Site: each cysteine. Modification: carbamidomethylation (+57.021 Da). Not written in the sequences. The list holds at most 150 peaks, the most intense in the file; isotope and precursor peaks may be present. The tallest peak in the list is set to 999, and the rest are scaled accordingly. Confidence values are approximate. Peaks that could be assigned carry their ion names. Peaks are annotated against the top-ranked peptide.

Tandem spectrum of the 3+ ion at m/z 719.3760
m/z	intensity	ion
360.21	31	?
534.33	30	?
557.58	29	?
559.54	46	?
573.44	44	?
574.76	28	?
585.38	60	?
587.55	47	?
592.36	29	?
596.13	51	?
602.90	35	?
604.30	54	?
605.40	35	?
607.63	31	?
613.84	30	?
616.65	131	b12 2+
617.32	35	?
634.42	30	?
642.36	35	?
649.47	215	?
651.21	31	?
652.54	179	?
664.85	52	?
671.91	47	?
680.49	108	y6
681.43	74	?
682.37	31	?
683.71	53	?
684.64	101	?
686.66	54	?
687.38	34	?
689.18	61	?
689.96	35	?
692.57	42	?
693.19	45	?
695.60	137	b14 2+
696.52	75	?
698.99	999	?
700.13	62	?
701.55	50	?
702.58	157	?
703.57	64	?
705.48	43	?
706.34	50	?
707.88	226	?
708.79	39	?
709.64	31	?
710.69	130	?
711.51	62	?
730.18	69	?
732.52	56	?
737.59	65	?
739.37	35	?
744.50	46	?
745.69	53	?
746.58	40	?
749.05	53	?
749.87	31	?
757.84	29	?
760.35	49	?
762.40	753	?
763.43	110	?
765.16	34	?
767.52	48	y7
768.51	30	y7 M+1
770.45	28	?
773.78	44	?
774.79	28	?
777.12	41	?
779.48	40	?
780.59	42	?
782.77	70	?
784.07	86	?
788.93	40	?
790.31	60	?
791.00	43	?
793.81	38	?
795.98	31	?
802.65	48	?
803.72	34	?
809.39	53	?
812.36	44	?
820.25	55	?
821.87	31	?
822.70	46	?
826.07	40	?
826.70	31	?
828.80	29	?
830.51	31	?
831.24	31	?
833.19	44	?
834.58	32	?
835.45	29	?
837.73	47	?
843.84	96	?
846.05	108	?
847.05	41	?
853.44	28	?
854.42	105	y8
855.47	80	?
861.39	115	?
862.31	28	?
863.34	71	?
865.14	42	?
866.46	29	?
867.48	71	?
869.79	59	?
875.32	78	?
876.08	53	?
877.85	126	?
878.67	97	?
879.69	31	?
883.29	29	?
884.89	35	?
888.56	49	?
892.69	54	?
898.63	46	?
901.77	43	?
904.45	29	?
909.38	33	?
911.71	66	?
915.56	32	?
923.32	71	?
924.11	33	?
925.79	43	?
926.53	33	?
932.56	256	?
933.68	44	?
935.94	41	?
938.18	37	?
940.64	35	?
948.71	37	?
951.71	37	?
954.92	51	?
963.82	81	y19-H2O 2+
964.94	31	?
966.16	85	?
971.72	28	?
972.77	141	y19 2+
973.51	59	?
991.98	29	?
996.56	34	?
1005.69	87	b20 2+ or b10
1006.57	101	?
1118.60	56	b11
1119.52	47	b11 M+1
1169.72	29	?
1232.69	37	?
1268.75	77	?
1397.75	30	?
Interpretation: VIGGSDFSELILASSSEGIFK
Confidence: 90%
Alternatives: none found
Chemical formula: C97H154N22O33
Calculated mass: 2155.1049 Da
Source protein: Integrin alpha-4 (CGI_10017565, K1QVX0)
Residues whose order the peaks leave open: V1-I2, G3-I11, S16-K21

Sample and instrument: The sample analysed here came from Magallana gigas. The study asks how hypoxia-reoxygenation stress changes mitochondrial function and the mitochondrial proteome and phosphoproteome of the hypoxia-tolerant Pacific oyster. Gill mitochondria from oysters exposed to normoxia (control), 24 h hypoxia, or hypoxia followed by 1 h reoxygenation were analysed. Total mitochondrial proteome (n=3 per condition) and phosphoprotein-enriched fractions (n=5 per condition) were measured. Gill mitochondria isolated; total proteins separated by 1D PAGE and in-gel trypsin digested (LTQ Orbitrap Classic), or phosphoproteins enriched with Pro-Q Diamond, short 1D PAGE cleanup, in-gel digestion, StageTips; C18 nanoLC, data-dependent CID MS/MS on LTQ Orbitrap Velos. Sample conditions: material: gill mitochondria; extract: phosphoprotein-enriched mitochondrial proteins. Proteins were proteolysed with trypsin. MS2 resolution: low (0.5 m/z tolerance).